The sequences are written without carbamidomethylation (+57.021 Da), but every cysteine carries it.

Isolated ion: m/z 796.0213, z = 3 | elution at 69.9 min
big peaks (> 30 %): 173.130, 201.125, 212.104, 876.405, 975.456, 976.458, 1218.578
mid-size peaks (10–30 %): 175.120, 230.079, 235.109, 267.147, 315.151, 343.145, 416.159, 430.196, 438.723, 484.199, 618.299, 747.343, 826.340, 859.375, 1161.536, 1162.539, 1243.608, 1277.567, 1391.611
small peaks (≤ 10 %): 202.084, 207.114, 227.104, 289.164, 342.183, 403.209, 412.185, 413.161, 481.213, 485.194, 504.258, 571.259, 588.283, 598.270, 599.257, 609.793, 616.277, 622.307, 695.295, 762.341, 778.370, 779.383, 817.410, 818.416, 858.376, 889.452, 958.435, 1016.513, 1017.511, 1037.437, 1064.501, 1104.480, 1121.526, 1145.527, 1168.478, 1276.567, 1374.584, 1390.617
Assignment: M[+15.9949]HGAAPGGMPGGMPGGMPGGYQQAR, 0.90
Modifications: oxidation on M1
Chemical formula: C98H152N32O30S4
Calculated monoisotopic mass: 2385.0235 Da
Precursor error: +7.8 ppm
Share of listed intensity explained: 16%
Bond coverage: 11 of 24
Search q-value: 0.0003
Observed mass: 2385.042 Da
Residues the ladder does not order: M1-A4, P6-G8, P10-G12, G16-M17, G19-A24
Peak labels: 1218.578 = y12, 826.340 = b9, 484.199 = b5, 175.120 = y1, 438.723 = y8++, 779.383 = y7, 1168.478 = b13, 609.793 = y12++, 1037.437 = b12, 1121.526 = y11, 695.295 = b8, 762.341 = b9-CH4SO, 413.161 = b4, 1104.480 = b13-CH4SO, 1064.501 = y10
Probable co-eluting peptide: SINDWVEENTNNR [z=2] - 201.125 = b2, 289.164 = y2, 403.209 = y3, 430.196 = b4, 504.258 = y4, 616.277 = b5, 618.299 = y5, 747.343 = y6, 975.456 = y8, 1161.536 = y9, 1276.567 = y10, 1390.617 = y11

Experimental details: The sample was prepared from Bombyx mori. The digestion used trypsin. Run on Orbitrap Exploris 480, fragmented with HCD.